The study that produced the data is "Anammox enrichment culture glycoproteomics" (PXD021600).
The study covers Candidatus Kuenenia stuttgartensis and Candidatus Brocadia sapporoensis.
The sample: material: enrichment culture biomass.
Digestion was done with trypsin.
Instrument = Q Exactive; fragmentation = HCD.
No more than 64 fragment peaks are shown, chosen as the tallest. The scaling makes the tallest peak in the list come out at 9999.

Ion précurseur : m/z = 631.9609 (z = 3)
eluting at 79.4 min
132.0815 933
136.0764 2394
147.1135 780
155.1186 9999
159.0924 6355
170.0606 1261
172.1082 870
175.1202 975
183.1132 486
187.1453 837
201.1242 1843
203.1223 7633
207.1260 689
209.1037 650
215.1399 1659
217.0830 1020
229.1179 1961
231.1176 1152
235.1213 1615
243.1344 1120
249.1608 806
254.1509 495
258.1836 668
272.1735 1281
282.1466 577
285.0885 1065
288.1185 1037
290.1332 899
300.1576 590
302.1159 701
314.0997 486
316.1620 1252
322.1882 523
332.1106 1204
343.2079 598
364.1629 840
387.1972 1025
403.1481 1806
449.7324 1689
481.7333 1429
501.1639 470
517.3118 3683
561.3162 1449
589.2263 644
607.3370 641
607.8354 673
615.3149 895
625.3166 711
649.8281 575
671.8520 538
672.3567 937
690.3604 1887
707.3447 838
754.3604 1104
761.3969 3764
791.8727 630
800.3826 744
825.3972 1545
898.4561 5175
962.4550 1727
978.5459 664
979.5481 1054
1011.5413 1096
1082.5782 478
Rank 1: VMWDTDAIHAEAFAM[Oxidation]R[Methyl] [very weak] or VMWDTDAIHAE[Methyl]AFAM[Oxidation]R [very weak]
Too few site-determining ions to place the modification firmly.
Observed mass: 1892.861 Da
Assignments (first sequence): Imm-W (159.0924), y1-NH3 (172.1082), a2 (203.1223), b2 (231.1176), y2-CH4SO (272.1735), internal TDA (288.1185), internal DAI (300.1576), internal DTD-H2O (314.0997), internal AIH (322.1882), internal DTD (332.1106), y3-CH4SO (343.2079), internal DTDA (403.1481), y8-CH4SO++ (449.7324), y8++ (481.7333), y5-CH4SO (561.3162), y5 (625.3166), y6-CH4SO (690.3604), y6 (754.3604), y7-CH4SO (761.3969), y7 (825.3972), y8-CH4SO (898.4561), y8 (962.4550), y9-CH4SO (1011.5413), y10-CH4SO (1082.5782)